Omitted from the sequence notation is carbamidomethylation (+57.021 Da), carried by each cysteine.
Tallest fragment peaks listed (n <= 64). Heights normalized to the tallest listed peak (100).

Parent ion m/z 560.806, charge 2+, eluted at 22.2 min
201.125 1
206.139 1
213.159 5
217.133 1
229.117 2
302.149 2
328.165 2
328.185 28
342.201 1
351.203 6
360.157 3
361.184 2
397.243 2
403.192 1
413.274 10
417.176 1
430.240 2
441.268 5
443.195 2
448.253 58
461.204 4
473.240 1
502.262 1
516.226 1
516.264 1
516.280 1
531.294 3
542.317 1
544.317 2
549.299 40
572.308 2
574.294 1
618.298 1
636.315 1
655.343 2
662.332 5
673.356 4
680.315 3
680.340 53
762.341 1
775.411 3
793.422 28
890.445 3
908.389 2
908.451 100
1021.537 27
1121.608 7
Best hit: VLDLMTPFGK
Assignment confidence: secure
Runners-up: none in contention
Modifications: none
Formula: C52H85N11O14S
Explained intensity: 92%
Bonds covered: 7 of 9
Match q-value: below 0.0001
Protein match: Transcription termination factor Rho (rho, B2UR37)
Order not fixed by the main ion series: F8-K10
Peak assignments: 213.159 [b2]; 229.117 [int LD]; 302.149 [int PFG]; 328.185 [b3]; 342.201 [int LDL]; 351.203 [y3]; 360.157 [int DLM]; 413.274 [a4]; 430.240 [y4-H2O]; 441.268 [b4]; 448.253 [y4]; 461.204 [int DLMT]; 473.240 [int LDLM]; 502.262 [y9-H2O++]; 531.294 [y5-H2O]; 544.317 [a5]; 549.299 [y5]; 572.308 [b5]; 655.343 [b6-H2O]; 662.332 [y6-H2O]; 673.356 [b6]; 680.340 [y6]; 775.411 [y7-H2O]; 793.422 [y7]; 890.445 [y8-H2O]; 908.451 [y8]; 1021.537 [y9]

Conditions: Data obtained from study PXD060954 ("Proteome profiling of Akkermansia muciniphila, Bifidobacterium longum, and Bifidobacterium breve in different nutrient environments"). The biological source of the sample is Akkermansia muciniphila ATCC BAA-835. Sample conditions: strain: ATCC BAA-835; treatment: monoculture; medium: BHI base medium; material: cell pellet; time: 24 h. The digest was prepared with trypsin. The measurements were made on timsTOF Pro.